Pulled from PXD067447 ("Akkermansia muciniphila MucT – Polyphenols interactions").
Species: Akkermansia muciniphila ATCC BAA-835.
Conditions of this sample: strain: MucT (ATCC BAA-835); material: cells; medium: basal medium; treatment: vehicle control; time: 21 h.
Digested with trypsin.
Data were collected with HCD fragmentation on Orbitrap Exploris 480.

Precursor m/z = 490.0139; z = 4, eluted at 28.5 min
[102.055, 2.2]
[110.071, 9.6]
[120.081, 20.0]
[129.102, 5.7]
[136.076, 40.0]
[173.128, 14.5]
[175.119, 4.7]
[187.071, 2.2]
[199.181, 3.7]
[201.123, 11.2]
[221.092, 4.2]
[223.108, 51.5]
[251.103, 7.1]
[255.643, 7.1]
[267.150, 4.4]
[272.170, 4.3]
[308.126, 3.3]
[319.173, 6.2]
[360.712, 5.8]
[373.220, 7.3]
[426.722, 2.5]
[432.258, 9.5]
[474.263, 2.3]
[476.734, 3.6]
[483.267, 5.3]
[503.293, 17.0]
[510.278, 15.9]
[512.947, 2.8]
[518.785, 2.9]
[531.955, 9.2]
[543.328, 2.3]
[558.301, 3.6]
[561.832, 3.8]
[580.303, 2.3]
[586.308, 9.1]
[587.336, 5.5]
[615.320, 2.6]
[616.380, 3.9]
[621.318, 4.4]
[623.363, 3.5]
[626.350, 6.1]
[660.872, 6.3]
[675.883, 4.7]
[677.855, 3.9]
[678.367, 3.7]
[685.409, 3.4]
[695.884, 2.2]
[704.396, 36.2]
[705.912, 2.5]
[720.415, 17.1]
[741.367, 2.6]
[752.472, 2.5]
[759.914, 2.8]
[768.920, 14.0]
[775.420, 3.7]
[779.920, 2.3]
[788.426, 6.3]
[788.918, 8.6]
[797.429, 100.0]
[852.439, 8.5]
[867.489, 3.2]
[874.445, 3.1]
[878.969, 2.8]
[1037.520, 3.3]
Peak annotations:
y1 175.119
y2 272.170
y3 373.220
y4 510.278
y4(2+) 255.643
y5 623.363
y6 720.415
y6(2+) 360.712
y7 867.489
y9(2+) 561.832
y10(2+) 626.350
y11(2+) 675.883
y12(2+) 704.396
y13(2+) 768.920
y13(3+) 512.947
y14(2+) 797.429
y14(3+) 531.955
y15(2+) 878.969
y15(3+) 586.308
y16(3+) 615.320
b2 201.123
y12-17(2+) 695.884
y13-18(2+) 759.914
y14-18(2+) 788.426
y14-17(2+) 788.918
a2 173.128
int(GE) 187.071
int(YG) 221.092
int(SY-28) 223.108
int(SY) 251.103
int(SYG) 308.126
imm. E 102.055
imm. H 110.071
imm. F 120.081
imm. Y 136.076
Putative IDs: {"ISYGEGVERVFPLHTPR": "99%"}
Molecular formula: C89H137N25O25
Mass error: +2.4 ppm
Explained intensity: 77%
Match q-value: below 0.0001
Species: Akkermansia muciniphila
Neutral mass: 1956.026 Da